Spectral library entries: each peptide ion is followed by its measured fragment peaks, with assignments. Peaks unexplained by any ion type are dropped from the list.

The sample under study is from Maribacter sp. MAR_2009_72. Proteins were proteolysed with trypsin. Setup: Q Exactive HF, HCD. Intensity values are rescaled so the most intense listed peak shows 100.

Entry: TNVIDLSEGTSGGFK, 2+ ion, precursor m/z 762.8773
-----
(120.081 23) F immonium
(129.102 14) y1-H2O+
(147.113 7) y1+
(173.129 70) int. LS-CO
(185.165 8) int. VI-CO
(186.124 5) int. NV-CO
(188.103 5) a2+
(199.072 5) b2-NH3+
(201.124 10) int. LS
(213.159 7) int. VI
(214.118 4) int. NV
(216.098 100) b2+
(287.172 5) a3+
(315.166 50) b3+
(328.189 4) int. VID
(349.149 3) int. SGGF
(351.202 3) y3+
(408.223 7) y4+
(435.199 10) y9++
(495.256 7) y5+
(526.253 4) b5-NH3+
(596.299 6) y6+
(635.314 3) y7-H2O+
(653.325 19) y7+
(782.371 10) y8+
(869.400 37) y9+
(982.485 21) y10+
(1079.506 5) y11-H2O+
(1097.512 48) y11+
(1192.593 3) y12-H2O+
(1210.594 32) y12+
(1309.662 9) y13+
-----
P(correct): 0.99

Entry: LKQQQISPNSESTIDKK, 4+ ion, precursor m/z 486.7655
-----
(147.113 42) y1+
(157.096 13) int. SP-CO
(184.108 8) int. PN-CO
(185.092 9) int. SP
(189.086 8) int. ST
(201.123 16) int. IS
(212.102 37) int. PN
(217.081 9) int. SE
(242.186 21) b2+
(244.129 17) int. DK
(257.124 12) int. QQ
(257.197 9) y2-H2O+
(275.207 73) y2+
(281.124 10) int. SPN-H2O
(299.135 15) int. SPN
(305.170 11) b5-NH3++
(313.685 12) b5++
(346.201 8) y6++
(370.243 13) b3+
(373.526 8) y10+++
(373.862 8) y10+++ isotope
(390.233 23) y3+
(454.245 8) y8++
(498.301 10) b4+
(502.263 9) y9-H2O++
(503.319 16) y4+
(511.261 16) y9++
(513.278 8) int. KQQQ
(515.206 9) int. PNSES
(550.779 14) y10-H2O++
(551.276 26) y10-NH3++
(559.787 100) y10++
(594.795 12) y11-NH3++
(603.301 54) y11++
(604.368 13) y5+
(609.333 19) b5-NH3+
(626.359 35) b5+
(691.399 63) y6+
(739.444 8) b6+
(820.440 12) y7+
(826.486 13) b7+
(907.470 34) y8+
(1004.486 8) y9-NH3+
(1021.520 27) y9+
(1118.570 10) y10+
-----
P(correct): 0.99

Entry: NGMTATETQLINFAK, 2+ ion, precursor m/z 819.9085
-----
(120.081 16) F immonium
(129.102 37) y1-H2O+
(130.086 16) y1-NH3+
(144.076 19) a2+
(147.113 33) y1+
(172.072 100) b2+
(173.093 9) int. TA
(200.140 8) y2-H2O+
(218.150 32) y2+
(228.134 13) int. IN
(230.115 7) int. TQ
(233.096 10) int. MT
(242.151 12) int. QL
(272.108 9) int. GMT-H2O
(275.119 8) a3+
(286.085 26) b3-NH3+
(290.118 8) int. GMT
(303.112 98) b3+
(333.157 9) int. NFA
(343.201 9) int. TQL
(365.220 25) y3+
(386.149 24) b4-H2O+
(387.137 12) b4-NH3+
(404.160 20) b4+
(457.185 12) b5-H2O+
(462.234 7) y4-NH3+
(479.261 84) y4+
(592.346 39) y5+
(705.435 28) y6+
(833.495 17) y7+
(934.539 55) y8+
(1045.573 8) y9-H2O+
(1063.580 42) y9+
(1164.626 78) y10+
(1217.654 9) y11-H2O+
(1235.660 54) y11+
(1318.707 9) y12-H2O+
(1319.706 11) y12-H2O+ isotope
(1336.710 62) y12+
-----
P(correct): 0.99

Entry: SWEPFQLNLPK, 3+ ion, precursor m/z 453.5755
-----
(101.071 10) Q immonium
(102.055 6) E immonium
(120.081 100) F immonium
(129.102 37) y1-H2O+
(130.086 7) y1-NH3+
(147.113 22) y1+
(159.090 3) W immonium
(226.155 6) y2-H2O+
(227.138 3) y2-NH3+
(244.165 41) y2+
(246.124 18) a2+
(274.118 26) b2+
(325.188 4) int. NLP
(357.249 5) y3+
(373.184 3) int. PFQ
(403.162 6) b3+
(471.293 7) y4+
(500.213 6) b4+
(584.378 13) y5+
(647.288 3) b5+
(695.409 11) y6-NH3+
(712.432 3) y6+
-----
P(correct): 0.99

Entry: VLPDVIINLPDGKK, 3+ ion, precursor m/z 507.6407
-----
(129.102 42) y1-H2O+
(130.086 20) y1-NH3+
(147.113 32) y1+
(185.165 100) a2+
(213.160 32) b2+
(272.658 13) y5++
(312.156 66) int. PDV
(328.187 28) int. DVI
(332.230 15) y3+
(341.220 6) int. IIN
(397.245 18) a4+
(398.203 16) int. PDGK
(425.240 38) b4+
(436.919 4) y12+++
(447.256 5) y4+
(526.303 5) y5-H2O+
(538.327 13) int. PDVII
(544.308 67) y5+
(652.365 13) int. PDVIIN
(654.886 18) y12++
(657.392 11) y6+
(754.404 7) y7-NH3+
(771.439 29) y7+
(884.519 44) y8+
(997.609 25) y9+
(1096.671 11) y10+
(1211.703 7) y11+
-----
P(correct): 0.99